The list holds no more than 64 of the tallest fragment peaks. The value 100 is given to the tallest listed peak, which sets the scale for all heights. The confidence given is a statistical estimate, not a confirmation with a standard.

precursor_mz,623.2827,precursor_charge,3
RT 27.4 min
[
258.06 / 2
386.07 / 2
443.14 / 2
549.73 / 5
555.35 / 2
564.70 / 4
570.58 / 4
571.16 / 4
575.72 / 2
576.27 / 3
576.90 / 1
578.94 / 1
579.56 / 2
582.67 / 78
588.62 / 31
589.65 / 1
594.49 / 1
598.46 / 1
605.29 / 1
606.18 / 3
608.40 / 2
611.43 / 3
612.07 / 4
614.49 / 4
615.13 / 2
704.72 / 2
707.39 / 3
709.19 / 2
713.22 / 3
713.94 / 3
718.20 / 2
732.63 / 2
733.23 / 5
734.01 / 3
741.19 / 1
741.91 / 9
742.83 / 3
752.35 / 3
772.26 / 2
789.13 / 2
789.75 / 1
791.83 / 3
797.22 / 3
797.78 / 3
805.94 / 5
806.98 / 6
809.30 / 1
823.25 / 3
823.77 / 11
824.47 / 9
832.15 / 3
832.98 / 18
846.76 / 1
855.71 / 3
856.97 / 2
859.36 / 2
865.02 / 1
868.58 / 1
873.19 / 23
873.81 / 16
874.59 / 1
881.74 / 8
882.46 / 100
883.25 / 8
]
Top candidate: SAVQGPPERDLCGCYSVS
ID confidence: confident, 99%
Calculated mass: 1866.8240 Da | Precursor error: +1.2 ppm | Matched intensity: 12% | Observed mass: 1866.826 Da | Cleavage: one end was not made by the enzyme | Residues whose order the peaks leave open: S1-V3, G5-C12, G13-C14, Y15-S18
Peaks accounted for:
[
258.06 / 2 <?>
386.07 / 2 <?>
443.14 / 2 <?>
549.73 / 5 <?>
555.35 / 2 <?>
564.70 / 4 <?>
570.58 / 4 <?>
571.16 / 4 <?>
575.72 / 2 <?>
576.27 / 3 <?>
576.90 / 1 <?>
578.94 / 1 <?>
579.56 / 2 <?>
582.67 / 78 <?>
588.62 / 31 <?>
589.65 / 1 <?>
594.49 / 1 <?>
598.46 / 1 <?>
605.29 / 1 <?>
606.18 / 3 <?>
608.40 / 2 <?>
611.43 / 3 <?>
612.07 / 4 <?>
614.49 / 4 <?>
615.13 / 2 <y6>
704.72 / 2 <?>
707.39 / 3 <b14++>
709.19 / 2 <?>
713.22 / 3 <?>
713.94 / 3 <?>
718.20 / 2 <?>
732.63 / 2 <?>
733.23 / 5 <?>
734.01 / 3 <?>
741.19 / 1 <?>
741.91 / 9 <y14++>
742.83 / 3 <?>
752.35 / 3 <?>
772.26 / 2 <?>
789.13 / 2 <?>
789.75 / 1 <?>
791.83 / 3 <?>
797.22 / 3 <?>
797.78 / 3 <?>
805.94 / 5 <y15++>
806.98 / 6 <?>
809.30 / 1 <?>
823.25 / 3 <?>
823.77 / 11 <b16-H2O++ or b16-NH3++>
824.47 / 9 <?>
832.15 / 3 <?>
832.98 / 18 <?>
846.76 / 1 <?>
855.71 / 3 <?>
856.97 / 2 <?>
859.36 / 2 <?>
865.02 / 1 <?>
868.58 / 1 <?>
873.19 / 23 <b17-H2O++>
873.81 / 16 <?>
874.59 / 1 <?>
881.74 / 8 <?>
882.46 / 100 <?>
883.25 / 8 <?>
]

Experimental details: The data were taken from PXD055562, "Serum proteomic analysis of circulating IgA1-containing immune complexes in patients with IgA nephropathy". The biological source of the sample is Homo sapiens. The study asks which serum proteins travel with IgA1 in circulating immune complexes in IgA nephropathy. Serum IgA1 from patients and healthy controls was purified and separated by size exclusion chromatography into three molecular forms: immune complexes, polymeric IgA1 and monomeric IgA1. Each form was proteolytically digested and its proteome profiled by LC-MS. The protease used was trypsin. Mass spectrometer: LTQ Orbitrap Velos. Fragment m/z values are accurate only to about 0.5.